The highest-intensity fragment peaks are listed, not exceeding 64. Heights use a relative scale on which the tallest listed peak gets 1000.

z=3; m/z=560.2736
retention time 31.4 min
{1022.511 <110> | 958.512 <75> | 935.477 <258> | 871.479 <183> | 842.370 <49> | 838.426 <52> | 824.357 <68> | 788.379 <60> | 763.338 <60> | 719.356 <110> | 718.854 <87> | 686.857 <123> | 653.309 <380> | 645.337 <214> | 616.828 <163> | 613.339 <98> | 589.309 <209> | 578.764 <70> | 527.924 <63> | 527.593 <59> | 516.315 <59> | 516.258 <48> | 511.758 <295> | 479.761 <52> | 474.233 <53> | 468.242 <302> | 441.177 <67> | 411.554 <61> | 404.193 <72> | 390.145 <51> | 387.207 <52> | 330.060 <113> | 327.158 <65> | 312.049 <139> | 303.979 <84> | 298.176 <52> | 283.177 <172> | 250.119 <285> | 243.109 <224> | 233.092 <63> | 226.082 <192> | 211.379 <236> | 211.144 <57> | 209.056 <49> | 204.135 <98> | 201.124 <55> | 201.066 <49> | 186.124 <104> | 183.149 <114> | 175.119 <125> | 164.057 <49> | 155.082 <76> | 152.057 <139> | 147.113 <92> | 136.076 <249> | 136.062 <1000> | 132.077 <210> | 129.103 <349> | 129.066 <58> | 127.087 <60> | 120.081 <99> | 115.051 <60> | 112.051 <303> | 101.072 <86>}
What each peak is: 175.119 y1+ +R; 653.309 y5+; 327.158 y5++; 838.426 y7+ +GK; 935.477 y8+ +P; 468.242 y8++; 1022.511 y9+ +S; 511.758 y9++; 616.828 y11++ +PI; 645.337 y12++ +G; 718.854 y13++ +M[Oxidation]; 243.109 b2+ +NQ; 390.145 b3+ +M[Oxidation]; 589.309 y5-CH4SO+; 871.479 y8-CH4SO+; 958.512 y9-CH4SO+; 479.761 y9-CH4SO++; 613.339 y12-CH4SO++; 686.857 y13-CH4SO++; 226.082 b2-NH3+; 824.357 b8-NH3+; 283.177 internal PGK; 298.176 internal PIS; 101.072 imm. Q; 120.081 imm. F; 719.356 y13++ isotope
First choice: NQM[Oxidation]GPISPGKPM[Oxidation]FSR [99%]
Calculated mass: 1677.7967 Da | Protein's organism: Mus musculus | Precursor neutral mass: 1677.799 Da | Order taken from the database: N1-Q2, P5-I6, G9-K10, P11-S14

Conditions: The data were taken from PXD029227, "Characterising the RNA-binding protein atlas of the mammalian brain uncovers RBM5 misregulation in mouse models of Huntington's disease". Sample origin: Mus musculus. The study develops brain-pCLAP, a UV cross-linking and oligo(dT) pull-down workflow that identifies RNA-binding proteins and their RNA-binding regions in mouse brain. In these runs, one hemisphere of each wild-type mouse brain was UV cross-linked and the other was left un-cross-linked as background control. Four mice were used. Experimental condition: material: brain hemisphere dissociated cells; genotype: wild type (R6/2 littermate); treatment: UV cross-linked (254 nm); extract: oligo(dT) pull-down of RNA-bound peptides; method: Q Exactive HF, C18 nanoLC, DDA. Cleaved with trypsin. How were the ions fragmented? By HCD.